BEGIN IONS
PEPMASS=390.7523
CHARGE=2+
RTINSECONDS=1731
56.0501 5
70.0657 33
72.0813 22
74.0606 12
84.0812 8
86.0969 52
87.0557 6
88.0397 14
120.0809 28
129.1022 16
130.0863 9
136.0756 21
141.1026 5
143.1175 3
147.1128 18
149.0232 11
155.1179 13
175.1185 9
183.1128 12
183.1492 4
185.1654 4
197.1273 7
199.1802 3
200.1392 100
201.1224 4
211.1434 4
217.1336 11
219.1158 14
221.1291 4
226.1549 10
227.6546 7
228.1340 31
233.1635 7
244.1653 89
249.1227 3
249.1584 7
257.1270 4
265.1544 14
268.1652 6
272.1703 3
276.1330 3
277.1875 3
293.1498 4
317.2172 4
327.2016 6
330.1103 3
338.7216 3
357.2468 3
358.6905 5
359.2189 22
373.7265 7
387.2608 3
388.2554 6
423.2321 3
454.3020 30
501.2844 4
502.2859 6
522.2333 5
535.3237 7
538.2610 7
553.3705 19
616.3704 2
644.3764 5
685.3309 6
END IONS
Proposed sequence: NIVPIPK, fairly confident, 95%
Calculated mass: 779.4905 Da
Error: -0.6 ppm
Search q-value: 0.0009
Species: Psylliodes chrysocephalus
Neutral mass: 779.490 Da
Ions assigned: y1+ +K = 147.1128, y2+ +P = 244.1653, y3+ +I = 357.2468, y4+ +P = 454.3020, y4++ = 227.6546, y5+ +V = 553.3705, y5++ = 277.1875, b2+ +NI = 228.1340, b3+ +V = 327.2016, y1-H2O+ = 129.1022, y1-NH3+ = 130.0863, y2-H2O+ = 226.1549, a1+ = 87.0557, a2+ = 200.1392, internal PI-CO = 183.1492, internal VP = 197.1273, internal PI = 211.1434, Imm-P = 70.0657, Imm-V = 72.0813, Imm-K-NH3 = 84.0812, Imm-L/I = 86.0969

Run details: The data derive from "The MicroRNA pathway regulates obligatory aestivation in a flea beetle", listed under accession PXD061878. Source organism: Psylliodes chrysocephalus. Conditions of this sample: material: whole body, adult females (pool of 4). enzyme=trypsin. The measurements used Q Exactive as the mass spectrometer and HCD for fragmentation.